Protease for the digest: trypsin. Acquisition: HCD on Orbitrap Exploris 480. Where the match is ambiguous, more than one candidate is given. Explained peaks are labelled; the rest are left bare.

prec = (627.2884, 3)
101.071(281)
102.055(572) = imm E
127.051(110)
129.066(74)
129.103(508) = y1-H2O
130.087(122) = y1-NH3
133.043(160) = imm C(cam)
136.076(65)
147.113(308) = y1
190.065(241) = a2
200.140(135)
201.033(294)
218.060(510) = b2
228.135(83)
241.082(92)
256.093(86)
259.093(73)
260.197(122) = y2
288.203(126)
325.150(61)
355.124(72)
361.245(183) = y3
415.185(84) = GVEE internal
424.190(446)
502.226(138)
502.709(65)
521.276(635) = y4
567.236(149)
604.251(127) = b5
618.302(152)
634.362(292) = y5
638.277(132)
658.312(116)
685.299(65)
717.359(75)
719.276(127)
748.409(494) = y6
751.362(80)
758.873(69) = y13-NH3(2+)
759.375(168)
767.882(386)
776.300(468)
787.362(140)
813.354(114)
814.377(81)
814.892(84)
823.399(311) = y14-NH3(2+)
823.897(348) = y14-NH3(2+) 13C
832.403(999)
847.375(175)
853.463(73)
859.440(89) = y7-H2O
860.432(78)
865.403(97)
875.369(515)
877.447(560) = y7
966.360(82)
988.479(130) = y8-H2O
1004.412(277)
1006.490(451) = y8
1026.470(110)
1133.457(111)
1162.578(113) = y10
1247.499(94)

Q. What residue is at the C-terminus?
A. It is lysine (K).

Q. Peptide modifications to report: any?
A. Yes. The peptide carries the following: carbamidomethylation on C2 and carbamidomethylation on C13.

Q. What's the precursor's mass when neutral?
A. By the relation M = (m/z − 1.00728) × 3, M is 1878.843 Da.

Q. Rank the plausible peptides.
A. GC(+57.02)ETRNGVEENIC(+57.02)TLK
Confidence in the match: 90%
Runners-up: none in contention